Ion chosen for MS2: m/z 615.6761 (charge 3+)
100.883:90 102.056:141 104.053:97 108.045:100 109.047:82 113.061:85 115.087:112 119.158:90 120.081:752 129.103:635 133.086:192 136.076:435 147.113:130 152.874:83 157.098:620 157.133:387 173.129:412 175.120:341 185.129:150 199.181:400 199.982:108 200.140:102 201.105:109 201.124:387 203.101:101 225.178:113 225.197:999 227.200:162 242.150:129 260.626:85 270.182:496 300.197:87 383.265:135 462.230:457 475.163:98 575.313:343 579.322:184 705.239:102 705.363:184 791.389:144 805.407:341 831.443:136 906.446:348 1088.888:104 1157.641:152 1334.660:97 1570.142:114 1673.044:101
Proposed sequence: [Carbamyl]-LLLQVESLTTELSAER 0.99
Error: +9.4 ppm
Explained intensity: 35%
Bond coverage: 9 of 15
Species: Homo sapiens
Order taken from the database: V5-L8, T10-E11, S13-E15
Fragment ions: y1 = 175.120, y4 = 462.230, y5 = 575.313, y7 = 805.407, y8 = 906.446, y12 = 1334.660, b1 = 157.098, b2 = 270.182, b3 = 383.265, a1 = 129.103, immonium E = 102.056

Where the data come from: The specimen is from Homo sapiens. The sample: material: cell line; strain: IGROV1. Enzymatic digestion was performed using trypsin. Fragmentation = HCD.